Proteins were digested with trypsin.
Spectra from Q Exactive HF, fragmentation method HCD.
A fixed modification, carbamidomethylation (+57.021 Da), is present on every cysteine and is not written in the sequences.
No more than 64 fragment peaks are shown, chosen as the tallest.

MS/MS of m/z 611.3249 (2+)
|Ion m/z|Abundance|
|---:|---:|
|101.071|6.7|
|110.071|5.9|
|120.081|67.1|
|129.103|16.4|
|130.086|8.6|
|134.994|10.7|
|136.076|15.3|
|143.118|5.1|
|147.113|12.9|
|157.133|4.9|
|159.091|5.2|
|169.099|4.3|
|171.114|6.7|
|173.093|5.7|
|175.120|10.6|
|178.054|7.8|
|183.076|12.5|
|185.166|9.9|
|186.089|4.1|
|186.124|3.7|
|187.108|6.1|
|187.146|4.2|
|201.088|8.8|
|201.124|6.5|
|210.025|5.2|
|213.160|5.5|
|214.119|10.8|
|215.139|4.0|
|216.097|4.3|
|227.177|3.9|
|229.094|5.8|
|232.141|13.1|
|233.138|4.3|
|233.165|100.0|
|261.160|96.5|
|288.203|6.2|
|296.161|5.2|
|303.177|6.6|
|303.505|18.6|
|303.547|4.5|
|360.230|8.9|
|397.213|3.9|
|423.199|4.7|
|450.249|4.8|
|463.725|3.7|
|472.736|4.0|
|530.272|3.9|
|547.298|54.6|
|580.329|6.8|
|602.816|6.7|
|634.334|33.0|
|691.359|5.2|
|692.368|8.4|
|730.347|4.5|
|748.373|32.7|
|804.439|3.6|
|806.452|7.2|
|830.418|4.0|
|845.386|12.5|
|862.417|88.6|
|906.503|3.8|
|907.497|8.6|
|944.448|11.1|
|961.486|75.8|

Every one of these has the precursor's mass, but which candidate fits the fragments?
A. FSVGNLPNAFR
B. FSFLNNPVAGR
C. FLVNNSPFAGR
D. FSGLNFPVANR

C

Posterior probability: 0.99
Fragment annotation: y1 175.120, y2 232.141, y3 303.177, y4 450.249, y5 547.298, y6 634.334, y7 748.373, y8 862.417, y9 961.486, b2 261.160, b3 360.230, y5-NH3 530.272, y8-NH3 845.386, y8-NH3++ 423.199, y9-NH3 944.448, y9-NH3++ 472.736, a2 233.165, precursor-NH3++ 602.816, int. LV-CO 185.166, int. VN-CO 186.124, int. LV 213.160, int. VN 214.119, int. NN 229.094, immonium F 120.081